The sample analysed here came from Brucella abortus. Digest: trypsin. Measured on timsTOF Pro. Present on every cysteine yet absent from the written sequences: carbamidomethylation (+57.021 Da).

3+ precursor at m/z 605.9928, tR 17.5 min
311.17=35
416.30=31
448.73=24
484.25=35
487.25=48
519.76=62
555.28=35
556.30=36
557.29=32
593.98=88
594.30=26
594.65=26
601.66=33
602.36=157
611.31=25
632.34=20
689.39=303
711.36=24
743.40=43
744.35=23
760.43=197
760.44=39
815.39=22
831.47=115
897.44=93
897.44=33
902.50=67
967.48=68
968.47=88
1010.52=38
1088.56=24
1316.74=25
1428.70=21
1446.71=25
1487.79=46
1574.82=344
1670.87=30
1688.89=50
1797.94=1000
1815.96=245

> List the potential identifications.
QLSGDKVGEAAASGELRK [very high]

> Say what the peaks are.
1574.82 -> y16; 689.39 -> y6; 1815.96 -> precursor; 760.43 -> y7; 602.36 -> y5; 831.47 -> y8; 897.44 -> b9-NH3; 968.47 -> b10-NH3; 967.48 -> b10-H2O; 902.50 -> y9; 519.76 -> b11-H2O++; 1487.79 -> y15; 743.40 -> y7-NH3; 484.25 -> b10-H2O++; 555.28 -> b12-H2O++; 311.17 -> b3-H2O; 416.30 -> y3; 1670.87 -> y17-NH3; 611.31 -> b6-H2O; 1088.56 -> y11; 711.36 -> b7-NH3; 448.73 -> b9-H2O++